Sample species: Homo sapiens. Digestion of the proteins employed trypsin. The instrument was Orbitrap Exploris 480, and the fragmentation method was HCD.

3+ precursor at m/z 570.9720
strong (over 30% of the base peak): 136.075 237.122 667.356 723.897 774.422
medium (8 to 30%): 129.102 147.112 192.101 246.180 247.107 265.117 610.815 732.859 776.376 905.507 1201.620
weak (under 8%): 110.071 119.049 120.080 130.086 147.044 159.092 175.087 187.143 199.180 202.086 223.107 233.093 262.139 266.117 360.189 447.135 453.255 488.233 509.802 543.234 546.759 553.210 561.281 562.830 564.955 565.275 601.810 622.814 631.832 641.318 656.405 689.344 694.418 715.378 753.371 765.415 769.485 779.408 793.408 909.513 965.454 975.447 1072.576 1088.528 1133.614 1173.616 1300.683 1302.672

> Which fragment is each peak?
y1-18 129.102; y1-17 130.086; immonium Y 136.075; y1 147.112; a2 237.122; y2 246.180; b2-18 247.107; b2 265.117; b3-18 360.189; y9(2+) 561.281; y10-18(2+) 601.810; y10(2+) 610.815; y11(2+) 667.356; y12-17(2+) 715.378; y12(2+) 723.897; y6 753.371; y13-18(2+) 765.415; y13(2+) 774.422; y8 965.454; b9 1072.576; b10 1173.616

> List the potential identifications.
YTLIVRPDNTYEVK (very strong, 99%)